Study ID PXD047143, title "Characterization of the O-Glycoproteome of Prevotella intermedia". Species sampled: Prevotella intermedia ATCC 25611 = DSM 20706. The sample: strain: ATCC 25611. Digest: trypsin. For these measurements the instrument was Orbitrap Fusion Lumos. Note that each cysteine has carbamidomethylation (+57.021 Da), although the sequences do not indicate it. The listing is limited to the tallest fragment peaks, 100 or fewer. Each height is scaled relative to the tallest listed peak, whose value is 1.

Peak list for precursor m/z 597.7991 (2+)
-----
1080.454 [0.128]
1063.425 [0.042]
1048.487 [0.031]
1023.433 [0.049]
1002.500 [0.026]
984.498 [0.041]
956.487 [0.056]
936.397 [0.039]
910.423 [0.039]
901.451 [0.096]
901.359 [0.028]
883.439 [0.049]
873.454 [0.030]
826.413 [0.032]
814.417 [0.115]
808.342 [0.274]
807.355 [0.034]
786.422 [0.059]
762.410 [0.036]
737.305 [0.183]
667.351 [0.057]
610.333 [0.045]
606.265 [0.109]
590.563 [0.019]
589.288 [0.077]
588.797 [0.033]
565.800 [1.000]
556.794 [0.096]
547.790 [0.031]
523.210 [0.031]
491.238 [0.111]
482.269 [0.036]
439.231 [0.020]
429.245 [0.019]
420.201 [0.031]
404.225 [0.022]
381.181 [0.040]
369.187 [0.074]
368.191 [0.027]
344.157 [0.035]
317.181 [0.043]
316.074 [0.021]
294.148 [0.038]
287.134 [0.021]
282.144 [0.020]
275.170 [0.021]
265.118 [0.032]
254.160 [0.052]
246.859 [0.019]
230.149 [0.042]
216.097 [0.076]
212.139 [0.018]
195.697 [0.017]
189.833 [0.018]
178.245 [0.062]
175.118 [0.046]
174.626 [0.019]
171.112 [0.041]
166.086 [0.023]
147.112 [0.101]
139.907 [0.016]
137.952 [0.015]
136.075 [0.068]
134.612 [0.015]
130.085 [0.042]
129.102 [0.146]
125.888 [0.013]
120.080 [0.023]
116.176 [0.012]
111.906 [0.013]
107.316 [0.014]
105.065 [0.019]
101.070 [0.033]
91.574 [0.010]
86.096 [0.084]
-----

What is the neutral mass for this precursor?
1193.584 Da = 2 × (m/z − 1.00728).

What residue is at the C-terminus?
K, lysine.

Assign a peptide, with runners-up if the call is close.
RPDIQGFSM(ox)K, very high, 99%

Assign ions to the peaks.
86.096 [imm. L/I] | 101.070 [imm. Q] | 120.080 [imm. F] | 129.102 [y1-H2O] | 130.085 [y1-NH3] | 147.112 [y1] | 230.149 [y2-CH4SO] | 254.160 [b2] | 294.148 [y2] | 317.181 [y3-CH4SO] | 369.187 [b3] | 381.181 [y3] | 482.269 [b4] | 565.800 [precursor-CH4SO^2+] | 588.797 [precursor-H2O^2+] | 589.288 [precursor-NH3^2+] | 610.333 [b5] | 667.351 [b6] | 762.410 [y7-CH4SO] | 786.422 [a7] | 814.417 [b7] | 826.413 [y7] | 873.454 [a8] | 883.439 [b8-H2O] | 901.451 [b8] | 1048.487 [b9]